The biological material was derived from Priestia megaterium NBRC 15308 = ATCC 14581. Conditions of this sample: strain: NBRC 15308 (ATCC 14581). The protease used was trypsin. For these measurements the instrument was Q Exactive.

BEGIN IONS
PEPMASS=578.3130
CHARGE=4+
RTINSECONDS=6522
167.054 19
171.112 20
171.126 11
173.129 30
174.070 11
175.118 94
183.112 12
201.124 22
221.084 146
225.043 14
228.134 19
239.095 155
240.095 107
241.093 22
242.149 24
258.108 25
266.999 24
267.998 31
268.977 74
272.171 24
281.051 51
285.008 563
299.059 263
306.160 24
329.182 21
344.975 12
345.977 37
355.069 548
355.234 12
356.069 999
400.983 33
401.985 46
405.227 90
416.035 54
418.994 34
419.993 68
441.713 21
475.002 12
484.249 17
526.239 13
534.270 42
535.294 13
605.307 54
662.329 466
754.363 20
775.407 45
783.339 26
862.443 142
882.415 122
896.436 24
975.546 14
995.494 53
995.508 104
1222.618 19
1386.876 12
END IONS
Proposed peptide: VSGHMLEGALVAGLLSIGAEVMR (confidence 99%)
PTMs: none | Calculated mass: 2309.2236 Da | Precursor mass error: -0.3 ppm | Organism: Priestia megaterium | Order not fixed by the main ion series: V1-E7, G8-A9, V11-G13
Marked peaks: y1+ (175.118); VAG internal (228.134); GAL internal (242.149); EGA internal (258.108); y2+ (306.160); SIGA internal (329.182); ALVA internal (355.234); y3+ (405.227); b9++ (441.713); y4+ (534.270); y5+ (605.307); y6+ (662.329); b7+ (754.363); y7+ (775.407); y8+ (862.443); b9+ (882.415); y9+ (975.546); b10+ (995.494); b13+ (1222.618)